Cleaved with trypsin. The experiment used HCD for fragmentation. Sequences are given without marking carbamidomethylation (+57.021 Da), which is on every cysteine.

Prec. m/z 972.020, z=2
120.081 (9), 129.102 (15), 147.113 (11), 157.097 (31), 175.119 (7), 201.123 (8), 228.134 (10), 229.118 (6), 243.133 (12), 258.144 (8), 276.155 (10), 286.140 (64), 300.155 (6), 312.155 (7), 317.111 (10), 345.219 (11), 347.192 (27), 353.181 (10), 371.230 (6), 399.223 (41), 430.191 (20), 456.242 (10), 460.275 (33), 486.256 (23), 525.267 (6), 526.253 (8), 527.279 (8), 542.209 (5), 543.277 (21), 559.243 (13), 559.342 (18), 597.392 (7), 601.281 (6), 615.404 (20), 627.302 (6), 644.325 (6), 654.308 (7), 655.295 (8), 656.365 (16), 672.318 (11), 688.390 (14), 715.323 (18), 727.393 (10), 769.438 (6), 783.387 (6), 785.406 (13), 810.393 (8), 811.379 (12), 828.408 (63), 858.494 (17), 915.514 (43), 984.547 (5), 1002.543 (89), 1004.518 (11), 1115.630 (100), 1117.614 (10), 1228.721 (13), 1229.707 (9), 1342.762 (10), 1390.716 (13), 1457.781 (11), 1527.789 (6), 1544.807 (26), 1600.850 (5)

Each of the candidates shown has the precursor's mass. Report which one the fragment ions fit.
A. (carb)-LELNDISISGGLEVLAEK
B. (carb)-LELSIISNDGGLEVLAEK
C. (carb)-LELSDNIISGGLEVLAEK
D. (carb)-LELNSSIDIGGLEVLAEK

(carb)-LELSDNIISGGLEVLAEK, listed as C. Matched b and y ions by option: 15 for A, 14 for B, 21 for C and 12 for D.

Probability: 0.99
Fragment matches: y(1) +K = 147.11, y(2) +E = 276.16, y(3) +A = 347.19, y(4) +L = 460.28, y(5) +V = 559.34, y(6) +E = 688.39, y(8) +GL = 858.49, y(9) +G = 915.51, y(10) +S = 1002.54, y(11) +I = 1115.63, y(12) +I = 1228.72, y(13) +N = 1342.76, y(14) +D = 1457.78, y(15) +S = 1544.81, b(1) +(carb)-L = 157.10, b(2) +E = 286.14, b(3) +L = 399.22, b(4) +S = 486.26, b(5) +D = 601.28, b(6) +N = 715.32, b(7) +I = 828.41, y(15)-NH3 = 1527.79, b(7)-H2O = 810.39, b(7)-NH3 = 811.38, a(1) = 129.10, a(2) = 258.14, a(3) = 371.23, int(LS) = 201.12, int(NI) = 228.13, int(EV) = 229.12, int(EL) = 243.13, int(GLE) = 300.16, int(SDN) = 317.11, int(LSDN) = 430.19, int(DNII) = 456.24